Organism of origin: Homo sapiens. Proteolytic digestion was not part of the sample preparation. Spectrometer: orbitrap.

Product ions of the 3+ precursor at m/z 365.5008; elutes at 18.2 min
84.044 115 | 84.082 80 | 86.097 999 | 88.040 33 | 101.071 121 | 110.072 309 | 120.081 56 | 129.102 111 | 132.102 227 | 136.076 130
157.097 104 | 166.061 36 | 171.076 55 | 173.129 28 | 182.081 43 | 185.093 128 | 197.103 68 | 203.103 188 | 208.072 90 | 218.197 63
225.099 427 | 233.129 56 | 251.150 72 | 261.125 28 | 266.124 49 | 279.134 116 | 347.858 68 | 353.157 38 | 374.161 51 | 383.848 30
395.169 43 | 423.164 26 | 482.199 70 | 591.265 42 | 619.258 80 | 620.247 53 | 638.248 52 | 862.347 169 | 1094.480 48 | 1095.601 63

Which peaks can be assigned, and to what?
132.102: y1 +L; 225.099: b2 +SH; 353.157: b3 +Q; 482.199: b4 +E; 619.258: b5 +H; 374.161: b6++ +Q; 862.347: b7 +D; 423.164: b7-NH3++; 197.103: a2; 591.265: a5; 1094.480: parent; 266.124: internal HQ; 395.169: internal HQE; 84.044: imm E-H2O; 86.097: imm L/I; 88.040: imm D; 101.071: imm Q; 110.072: imm H

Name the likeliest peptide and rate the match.
SHQEHQDTL (prob. 0.99)

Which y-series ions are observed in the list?
y1.

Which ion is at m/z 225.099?
Ion b2 is the peak at m/z 225.099: the first 2 residues (SH), charge 1+.

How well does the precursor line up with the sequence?
Compared with the calculated m/z (365.5002), the error amounts to +1.6 ppm.